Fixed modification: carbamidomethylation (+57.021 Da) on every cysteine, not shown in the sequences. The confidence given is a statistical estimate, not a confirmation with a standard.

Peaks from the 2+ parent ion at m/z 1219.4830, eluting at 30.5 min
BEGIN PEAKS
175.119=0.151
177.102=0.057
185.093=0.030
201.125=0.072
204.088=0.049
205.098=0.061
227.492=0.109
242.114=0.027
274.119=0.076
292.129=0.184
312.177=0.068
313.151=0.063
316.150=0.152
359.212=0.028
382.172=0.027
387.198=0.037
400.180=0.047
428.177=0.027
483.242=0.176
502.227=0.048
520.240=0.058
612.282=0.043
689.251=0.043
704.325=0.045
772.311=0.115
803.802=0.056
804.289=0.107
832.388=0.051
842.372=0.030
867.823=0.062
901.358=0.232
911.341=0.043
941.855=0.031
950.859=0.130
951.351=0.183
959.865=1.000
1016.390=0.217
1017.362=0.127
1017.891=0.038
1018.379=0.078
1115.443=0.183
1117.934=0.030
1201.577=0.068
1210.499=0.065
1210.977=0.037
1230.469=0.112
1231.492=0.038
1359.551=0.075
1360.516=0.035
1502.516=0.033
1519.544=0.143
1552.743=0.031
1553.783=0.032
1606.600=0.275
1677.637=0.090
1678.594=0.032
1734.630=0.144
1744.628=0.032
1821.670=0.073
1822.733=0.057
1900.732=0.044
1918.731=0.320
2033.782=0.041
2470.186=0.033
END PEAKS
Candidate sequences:
* GFSLDPSGASCEDVDECEGNHR - 0.99
Chemical formula: C96H144N30O41S2
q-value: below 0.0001
Protein: Fibrillin-1 (FBN1, P98133)
Position in protein: 2555-2576
Organism: Bos taurus
Observed mass: 2436.951 Da
Order not fixed by the main ion series: G1-F2, C11-E12, G19-N20
Interpreted peaks: y1 (175.119) | a2 (177.102) | internal-PS (185.093) | internal-SL (201.125) | b2 (205.098) | internal-PSG (242.114) | b3-H2O (274.119) | b3 (292.129) | y2 (312.177) | internal-PSGA (313.151) | internal-SLD (316.150) | b4-H2O (387.198) | internal-PSGAS (400.180) | y4 (483.242) | b5-H2O (502.227) | b5 (520.240) | y5 (612.282) | b7 (704.325) | y6 (772.311) | y13++ (803.802) | b9 (832.388) | y15++ (867.823) | y7 (901.358) | y16++ (911.341) | y17-H2O++ (950.859) | y17-NH3++ (951.351) | y17++ (959.865) | y8 (1016.390) | y18++ (1017.362) | y9 (1115.443) | parent-H2O++ (1210.499) | parent-NH3++ (1210.977) | y10 (1230.469) | y12-NH3 (1502.516) | y12 (1519.544) | y13 (1606.600) | y14 (1677.637) | y15 (1734.630) | y16 (1821.670) | y17-H2O (1900.732) | y17 (1918.731) | y18 (2033.782)

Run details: The origin of the sample is Bos taurus. The sample: strain: Holstein; material: rumen epithelium. The digestion used trypsin. The instrument in this experiment was Q Exactive HF; ions were fragmented by HCD.